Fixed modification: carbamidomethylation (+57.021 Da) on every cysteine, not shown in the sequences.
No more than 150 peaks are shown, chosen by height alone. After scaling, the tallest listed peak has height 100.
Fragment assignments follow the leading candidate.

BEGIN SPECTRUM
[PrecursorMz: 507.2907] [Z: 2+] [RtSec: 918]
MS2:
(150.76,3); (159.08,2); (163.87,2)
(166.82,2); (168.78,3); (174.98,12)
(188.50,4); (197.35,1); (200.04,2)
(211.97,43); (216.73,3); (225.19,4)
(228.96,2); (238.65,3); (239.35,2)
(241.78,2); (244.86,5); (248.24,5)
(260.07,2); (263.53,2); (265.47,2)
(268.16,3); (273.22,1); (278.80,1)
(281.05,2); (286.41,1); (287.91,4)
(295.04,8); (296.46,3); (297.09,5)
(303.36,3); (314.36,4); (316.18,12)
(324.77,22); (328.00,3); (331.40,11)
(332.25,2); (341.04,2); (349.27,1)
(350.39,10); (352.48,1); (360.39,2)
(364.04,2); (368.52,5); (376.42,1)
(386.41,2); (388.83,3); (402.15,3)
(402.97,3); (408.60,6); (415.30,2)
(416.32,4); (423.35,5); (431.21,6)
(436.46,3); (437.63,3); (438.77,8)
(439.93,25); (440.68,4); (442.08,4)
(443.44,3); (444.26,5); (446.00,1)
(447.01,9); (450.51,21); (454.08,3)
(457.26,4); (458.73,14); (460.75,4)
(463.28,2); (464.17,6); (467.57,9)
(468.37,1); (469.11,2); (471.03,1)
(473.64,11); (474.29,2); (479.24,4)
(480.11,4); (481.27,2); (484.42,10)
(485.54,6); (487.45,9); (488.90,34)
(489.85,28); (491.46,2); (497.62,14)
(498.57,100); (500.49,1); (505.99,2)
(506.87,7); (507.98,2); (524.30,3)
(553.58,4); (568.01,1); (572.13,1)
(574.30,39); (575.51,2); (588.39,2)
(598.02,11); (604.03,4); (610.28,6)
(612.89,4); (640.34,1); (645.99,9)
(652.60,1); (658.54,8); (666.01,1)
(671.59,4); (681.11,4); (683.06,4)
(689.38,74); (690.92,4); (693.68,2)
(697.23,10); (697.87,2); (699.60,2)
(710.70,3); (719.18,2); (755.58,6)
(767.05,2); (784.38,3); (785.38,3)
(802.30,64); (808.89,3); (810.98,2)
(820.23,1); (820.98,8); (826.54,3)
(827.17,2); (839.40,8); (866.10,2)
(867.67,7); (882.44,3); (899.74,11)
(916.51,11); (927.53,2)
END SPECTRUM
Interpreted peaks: 174.98: y1 +R, 487.45: y4 +AIK, 574.30: y5 +S, 689.38: y6 +D, 802.30: y7 +I, 916.51: y8 +N, 458.73: y8 2+, 211.97: b2 +PN, 439.93: b4 +ID, 598.02: b6 +SA, 839.40: b8 +IK, 784.38: y7-H2O, 297.09: a3, 498.57: parent-H2O 2+
Proposed peptide: PNIDSAIKR (99%)
Mods: none
Calculated mass: 1012.5665 Da
Precursor mass error: +0.3 ppm
Bonds covered: 7 of 8
Source protein: Small ribosomal subunit protein bS20 (rpsT, A0A2T5IRE7)
Protein's organism: Trichococcus patagoniensis
Order not fixed by the main ion series: I7-K8

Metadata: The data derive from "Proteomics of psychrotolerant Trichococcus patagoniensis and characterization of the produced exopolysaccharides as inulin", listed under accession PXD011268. The sample analysed here came from Trichococcus patagoniensis. Conditions of this sample: strain: DSM 18806T; material: cells; treatment: growth at 30 °C; extract: French press lysate, in-gel tryptic digest; fraction: gel slice d. Digestion of the proteins employed trypsin. Data were collected with CID fragmentation on LTQ Orbitrap. Expect fragment mass errors of up to 0.5 m/z.